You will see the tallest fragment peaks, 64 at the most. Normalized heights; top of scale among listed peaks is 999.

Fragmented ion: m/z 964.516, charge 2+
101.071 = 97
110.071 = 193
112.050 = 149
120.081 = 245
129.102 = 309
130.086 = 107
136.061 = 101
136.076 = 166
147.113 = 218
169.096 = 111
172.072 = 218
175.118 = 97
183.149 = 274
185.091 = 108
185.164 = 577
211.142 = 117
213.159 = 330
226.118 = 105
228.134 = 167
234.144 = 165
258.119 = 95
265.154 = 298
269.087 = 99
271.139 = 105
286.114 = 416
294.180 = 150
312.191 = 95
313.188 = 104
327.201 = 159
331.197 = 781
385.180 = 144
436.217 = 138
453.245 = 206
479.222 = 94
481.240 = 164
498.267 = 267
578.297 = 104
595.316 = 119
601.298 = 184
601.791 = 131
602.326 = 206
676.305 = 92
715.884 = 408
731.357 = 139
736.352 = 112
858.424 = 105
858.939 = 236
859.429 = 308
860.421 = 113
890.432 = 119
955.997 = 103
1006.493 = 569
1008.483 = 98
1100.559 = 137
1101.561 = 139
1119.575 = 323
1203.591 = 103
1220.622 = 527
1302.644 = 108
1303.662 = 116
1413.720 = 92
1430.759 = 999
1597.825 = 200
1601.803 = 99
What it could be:
#1 VINGNPITIFQERDPSK | 99%
Matched intensity: 71%
Organism: Homo sapiens
Residues the ladder does not order: V1-I2, G4-N5, R13-D14
Ion assignments:
| m/z | ion |
|---|---|
| 101.07 | immonium Q |
| 120.08 | immonium F |
| 129.10 | y1-18 |
| 130.09 | y1-17 |
| 147.11 | y1 |
| 172.07 | int NG |
| 183.15 | int PI-28 |
| 185.09 | int PS |
| 185.16 | a2 |
| 211.14 | int PI |
| 213.16 | b2 |
| 228.13 | int IN |
| 234.14 | y2 |
| 286.11 | int NGN |
| 294.18 | int PIT-18 |
| 312.19 | int PIT |
| 313.19 | y3-18 |
| 327.20 | b3 |
| 331.20 | y3 |
| 481.24 | b5-17 |
| 498.27 | b5 |
| 578.30 | b6-17 |
| 595.32 | b6 |
| 602.33 | y5 |
| 715.88 | y12^2 |
| 731.36 | y6 |
| 859.43 | y7 |
| 956.00 | precursor-17^2 |
| 1006.49 | y8 |
| 1101.56 | y9-18 |
| 1119.58 | y9 |
| 1203.59 | y10-17 |
| 1220.62 | y10 |
| 1413.72 | y12-17 |
| 1430.76 | y12 |
| 1597.83 | b14 |

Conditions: Sample organism: Homo sapiens. Recorded for this sample: run type: fraction series; strain: MHCC97H; material: cells; health: hepatocellular carcinoma; method: Q Exactive, data-dependent LC-MS/MS. Dissociation method: HCD.